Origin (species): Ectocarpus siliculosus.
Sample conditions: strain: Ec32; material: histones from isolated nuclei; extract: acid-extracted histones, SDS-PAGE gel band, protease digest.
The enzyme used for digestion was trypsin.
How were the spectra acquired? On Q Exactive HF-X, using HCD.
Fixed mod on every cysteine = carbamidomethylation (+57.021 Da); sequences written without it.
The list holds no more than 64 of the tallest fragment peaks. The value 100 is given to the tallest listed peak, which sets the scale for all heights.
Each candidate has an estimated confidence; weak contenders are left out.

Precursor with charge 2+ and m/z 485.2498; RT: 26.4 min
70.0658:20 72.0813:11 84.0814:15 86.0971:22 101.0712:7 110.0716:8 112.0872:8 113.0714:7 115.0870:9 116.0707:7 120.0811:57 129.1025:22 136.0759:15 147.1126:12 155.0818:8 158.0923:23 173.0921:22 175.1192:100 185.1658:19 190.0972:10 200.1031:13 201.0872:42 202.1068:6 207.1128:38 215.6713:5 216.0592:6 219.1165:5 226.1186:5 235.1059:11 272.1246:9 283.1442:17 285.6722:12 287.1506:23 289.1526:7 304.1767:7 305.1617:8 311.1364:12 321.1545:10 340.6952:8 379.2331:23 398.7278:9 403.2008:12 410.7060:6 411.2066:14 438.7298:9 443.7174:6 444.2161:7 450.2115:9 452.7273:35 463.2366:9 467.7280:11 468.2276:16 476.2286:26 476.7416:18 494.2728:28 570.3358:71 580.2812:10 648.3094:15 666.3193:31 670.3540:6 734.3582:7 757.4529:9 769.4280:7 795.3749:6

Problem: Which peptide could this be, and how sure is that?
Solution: FRGDATFR
ID confidence: very strong
Alternative assignments: none found

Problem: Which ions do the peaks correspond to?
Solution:
112.09	immonium R-NH3
120.08	immonium F
158.09	y1-NH3
175.12	y1
287.15	b2-NH3
304.18	b2
305.16	y2-NH3
403.20	y7-NH3++
476.23	b4
494.27	y4
648.31	b6
666.32	y6
795.37	b7

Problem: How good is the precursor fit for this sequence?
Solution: Calculated m/z 485.2487 implies an error of +2.3 ppm.